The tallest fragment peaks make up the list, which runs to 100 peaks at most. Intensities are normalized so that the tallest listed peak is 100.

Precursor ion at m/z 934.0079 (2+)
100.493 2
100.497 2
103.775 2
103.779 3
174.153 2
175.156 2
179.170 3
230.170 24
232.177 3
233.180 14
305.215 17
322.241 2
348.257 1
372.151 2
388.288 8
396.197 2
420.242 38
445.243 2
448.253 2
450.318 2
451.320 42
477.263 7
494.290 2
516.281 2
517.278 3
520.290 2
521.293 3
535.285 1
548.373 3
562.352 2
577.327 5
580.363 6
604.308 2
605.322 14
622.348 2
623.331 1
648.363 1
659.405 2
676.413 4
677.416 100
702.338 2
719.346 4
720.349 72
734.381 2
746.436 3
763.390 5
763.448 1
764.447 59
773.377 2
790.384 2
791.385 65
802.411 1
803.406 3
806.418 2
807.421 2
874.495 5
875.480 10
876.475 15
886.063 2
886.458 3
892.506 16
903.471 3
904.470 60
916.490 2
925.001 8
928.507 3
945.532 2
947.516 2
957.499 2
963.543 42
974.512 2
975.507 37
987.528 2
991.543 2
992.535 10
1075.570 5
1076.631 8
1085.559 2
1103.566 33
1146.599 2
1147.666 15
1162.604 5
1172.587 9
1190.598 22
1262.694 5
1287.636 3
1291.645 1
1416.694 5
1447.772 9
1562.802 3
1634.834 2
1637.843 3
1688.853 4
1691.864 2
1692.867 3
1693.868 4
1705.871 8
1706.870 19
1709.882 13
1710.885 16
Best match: (tmtpro)-DGQDAIAQSPEK(tmtpro)
Conf.: very high, 99%
Molecular formula: C67[13C]14H133N17[15N]4O28
Mass error: +1.7 ppm
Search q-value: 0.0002
From protein: SAFB-like transcription modulator (SLTM, Q9NWH9)
Protein positions: 281-292
Peak identities: 305.22 -> cleaved tag, 372.15 -> internal GQDA, 420.24 -> b1, 451.32 -> y1, 477.26 -> b2, 562.35 -> y2-H2O, 577.33 -> a3, 580.36 -> y2, 605.32 -> b3, 623.33 -> y9-NH3++, 659.41 -> y3-H2O, 677.42 -> y3, 702.34 -> b4-H2O, 720.35 -> b4, 746.44 -> y4-H2O, 763.39 -> a5, 764.45 -> y4, 773.38 -> b5-H2O, 791.39 -> b5, 874.50 -> y5-H2O, 875.48 -> y5-NH3, 876.48 -> a6, 886.46 -> b6-H2O, 892.51 -> y5, 904.47 -> b6, 925.00 -> precursor-H2O++, 945.53 -> y6-H2O, 947.52 -> a7, 957.50 -> b7-H2O, 963.54 -> y6, 975.51 -> b7, 1075.57 -> a8, 1076.63 -> y7, 1085.56 -> b8-H2O, 1103.57 -> b8, 1147.67 -> y8, 1162.60 -> a9, 1172.59 -> b9-H2O, 1190.60 -> b9, 1262.69 -> y9, 1416.69 -> b11, 1447.77 -> y11

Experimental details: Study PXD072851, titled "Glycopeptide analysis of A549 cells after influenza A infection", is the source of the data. Cells lysed in strong lysis buffer, trypsin digestion, TMT labelling, glycopeptide enrichment with phenylboronic acid beads (glyco proteome), off-line pre-fractionation, nano-LC-MS/MS on Orbitrap (Q Exactive Plus / Exploris 480). Digestion: trypsin. The fragmentation method was HCD.